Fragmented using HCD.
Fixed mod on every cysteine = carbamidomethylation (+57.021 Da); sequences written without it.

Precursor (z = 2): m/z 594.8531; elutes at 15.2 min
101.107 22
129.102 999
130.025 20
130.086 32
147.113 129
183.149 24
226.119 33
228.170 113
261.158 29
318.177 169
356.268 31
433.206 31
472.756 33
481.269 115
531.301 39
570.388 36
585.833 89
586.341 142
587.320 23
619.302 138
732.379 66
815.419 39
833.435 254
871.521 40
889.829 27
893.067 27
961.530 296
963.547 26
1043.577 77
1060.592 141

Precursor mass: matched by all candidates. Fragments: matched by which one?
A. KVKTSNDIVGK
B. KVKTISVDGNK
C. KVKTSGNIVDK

Choose B, KVKTISVDGNK. A count of matched b and y ions gives 8 for A, 14 for B and 8 for C.

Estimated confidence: 99%
Fragment annotation:
101.107	a1
129.102	y1-18
130.086	y1-17
147.113	y1
228.170	b2
261.158	y2
318.177	y3
356.268	b3
433.206	y4
472.756	y9-17^2+
481.269	y9^2+
570.388	b5
586.341	precursor-17^2+
619.302	y6
732.379	y7
815.419	y8-18
833.435	y8
871.521	b8
961.530	y9
1043.577	y10-17
1060.592	y10